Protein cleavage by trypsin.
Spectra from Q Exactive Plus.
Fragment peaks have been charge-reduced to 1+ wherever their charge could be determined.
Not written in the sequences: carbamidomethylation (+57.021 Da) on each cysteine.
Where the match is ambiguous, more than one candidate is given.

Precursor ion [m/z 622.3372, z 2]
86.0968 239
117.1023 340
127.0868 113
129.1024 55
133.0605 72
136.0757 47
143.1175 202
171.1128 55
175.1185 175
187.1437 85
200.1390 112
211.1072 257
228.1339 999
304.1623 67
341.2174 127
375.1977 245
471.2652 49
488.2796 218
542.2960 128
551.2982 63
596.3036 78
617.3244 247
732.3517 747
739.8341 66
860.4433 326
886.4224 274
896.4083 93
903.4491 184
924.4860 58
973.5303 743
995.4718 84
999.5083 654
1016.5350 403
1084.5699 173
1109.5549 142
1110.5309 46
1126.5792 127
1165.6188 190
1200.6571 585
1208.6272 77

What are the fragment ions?
175.12: y1 +R | 304.16: y2 +E | 375.20: y3 +A | 488.28: y4 +I | 617.32: y5 +E | 732.35: y6 +D | 903.45: y7 +K(+43.01) | 1016.54: y8 +L | 228.13: b2 +VQ | 341.22: b3 +L | 886.42: y7-NH3 | 999.51: y8-NH3 | 1126.58: y9-H2O | 211.11: b2-NH3 | 200.14: a2 | 86.10: immonium L/I

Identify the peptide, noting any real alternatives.
VQLK(+43.01)DEIAER
Estimated confidence: probable

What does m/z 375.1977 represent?
The ion at m/z 375.1977 is y3, corresponding to the last 3 residues (AER), charge 1+.